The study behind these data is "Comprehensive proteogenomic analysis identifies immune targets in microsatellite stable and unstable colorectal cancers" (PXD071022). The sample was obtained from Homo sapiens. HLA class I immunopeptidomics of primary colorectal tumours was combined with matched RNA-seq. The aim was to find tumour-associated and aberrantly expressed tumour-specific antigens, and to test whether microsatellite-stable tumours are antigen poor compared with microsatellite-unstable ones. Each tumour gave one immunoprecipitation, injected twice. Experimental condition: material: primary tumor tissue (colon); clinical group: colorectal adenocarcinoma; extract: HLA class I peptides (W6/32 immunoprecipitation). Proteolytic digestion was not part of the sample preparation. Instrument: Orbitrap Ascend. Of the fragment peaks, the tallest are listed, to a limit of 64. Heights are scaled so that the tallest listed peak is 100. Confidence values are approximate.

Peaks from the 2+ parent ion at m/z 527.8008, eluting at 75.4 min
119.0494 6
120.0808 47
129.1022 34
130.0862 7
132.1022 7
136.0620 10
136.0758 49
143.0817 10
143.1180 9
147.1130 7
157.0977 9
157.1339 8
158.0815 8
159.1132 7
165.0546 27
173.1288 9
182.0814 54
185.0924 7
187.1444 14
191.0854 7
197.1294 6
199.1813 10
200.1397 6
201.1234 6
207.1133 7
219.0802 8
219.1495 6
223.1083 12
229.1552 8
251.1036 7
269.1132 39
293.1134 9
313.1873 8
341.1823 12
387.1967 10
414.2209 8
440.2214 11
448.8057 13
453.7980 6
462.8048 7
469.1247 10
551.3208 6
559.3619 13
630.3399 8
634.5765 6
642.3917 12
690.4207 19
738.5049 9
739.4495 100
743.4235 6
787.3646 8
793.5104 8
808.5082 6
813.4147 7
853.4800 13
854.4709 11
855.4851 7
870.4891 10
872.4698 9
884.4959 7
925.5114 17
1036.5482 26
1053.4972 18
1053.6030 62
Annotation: imm. F at 120.0808 | imm. Y at 136.0758 | a2 at 143.1180 | y1 at 182.0814 | y2-H2O at 251.1036 | y2 at 269.1132 | b5 at 559.3619 | y7 at 884.4959
Putative peptide: VAKFIINSY (99%)
Chemical formula: C51H79N11O13 | Theoretical neutral mass: 1053.5859 Da | Error: +1.1 ppm | Share of listed intensity explained: 24% | Protein match: Small ribosomal subunit protein mS39 (PTCD3, Q96EY7) | Location: 116-124 | Residues the ladder does not order: V1-A2, K3-I5, I6-N7